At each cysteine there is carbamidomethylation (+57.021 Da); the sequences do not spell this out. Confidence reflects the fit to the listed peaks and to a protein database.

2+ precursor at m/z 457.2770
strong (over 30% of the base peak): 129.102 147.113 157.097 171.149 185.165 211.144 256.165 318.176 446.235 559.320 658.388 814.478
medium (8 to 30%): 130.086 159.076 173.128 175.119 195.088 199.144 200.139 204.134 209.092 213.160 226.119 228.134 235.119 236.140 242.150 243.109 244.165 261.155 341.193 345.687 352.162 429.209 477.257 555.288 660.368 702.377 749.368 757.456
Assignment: VGVVIQNGK
Estimated confidence: 99%
Modifications: none
Calculated monoisotopic mass: 912.5393 Da
Mass error: +0.2 ppm
Share of listed intensity explained: 70%
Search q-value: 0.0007
Order not fixed by the main ion series: none
Ion assignments: 129.10 -> a2 | 130.09 -> y1-NH3 | 147.11 -> y1 | 157.10 -> b2 | 171.15 -> int(VV-CO) | 185.17 -> int(VI-CO) | 199.14 -> int(VV) | 204.13 -> y2 | 213.16 -> int(VI) | 242.15 -> int(IQ) | 243.11 -> int(QN) | 256.17 -> b3 | 318.18 -> y3 | 429.21 -> y4-NH3 | 446.24 -> y4 | 559.32 -> y5 | 658.39 -> y6 | 757.46 -> y7 | 814.48 -> y8

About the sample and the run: Conditions of this sample: organism: human gut microbiota; material: fecal microbes (stool). Peptides were produced with trypsin as the protease. These are HCD spectra acquired on Orbitrap Fusion.